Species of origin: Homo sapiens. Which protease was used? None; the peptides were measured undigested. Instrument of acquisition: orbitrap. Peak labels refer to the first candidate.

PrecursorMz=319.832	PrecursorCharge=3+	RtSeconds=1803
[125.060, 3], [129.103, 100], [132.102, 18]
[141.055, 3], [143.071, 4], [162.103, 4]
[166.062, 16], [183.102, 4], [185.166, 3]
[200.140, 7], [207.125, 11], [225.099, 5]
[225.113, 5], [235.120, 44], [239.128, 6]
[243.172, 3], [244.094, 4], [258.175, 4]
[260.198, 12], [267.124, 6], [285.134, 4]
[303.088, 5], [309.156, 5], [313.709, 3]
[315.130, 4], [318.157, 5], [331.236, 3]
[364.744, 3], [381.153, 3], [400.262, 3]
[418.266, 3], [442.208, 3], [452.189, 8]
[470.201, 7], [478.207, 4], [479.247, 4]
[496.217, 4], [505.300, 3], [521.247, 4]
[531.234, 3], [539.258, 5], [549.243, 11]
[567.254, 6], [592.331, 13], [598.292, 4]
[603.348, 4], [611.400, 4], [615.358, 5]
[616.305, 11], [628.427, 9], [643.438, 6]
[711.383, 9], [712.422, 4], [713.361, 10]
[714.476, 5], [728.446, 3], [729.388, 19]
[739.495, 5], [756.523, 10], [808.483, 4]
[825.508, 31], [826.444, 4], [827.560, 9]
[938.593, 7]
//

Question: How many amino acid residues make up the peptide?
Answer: Number of residues: 9.

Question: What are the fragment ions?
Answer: 132.102 y1 | 260.198 y2 | 331.236 y3 | 418.266 y4 | 505.300 y5 | 592.331 y6 | 729.388 y7 | 826.444 y8 | 243.172 y2-17 | 711.383 y7-18 | 479.247 parent^2

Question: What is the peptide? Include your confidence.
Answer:
1. MPHSSSAKL (99%)

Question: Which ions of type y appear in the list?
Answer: y1, y2, y3, y4, y5, y6, y7 and y8.

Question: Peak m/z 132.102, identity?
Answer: Peak at m/z 132.102, assigned y1: the last residue (L), charge 1+.

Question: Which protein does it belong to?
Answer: Palmitoyltransferase ZDHHC5 (ZDHHC5, Q9C0B5), residues 367 to 375.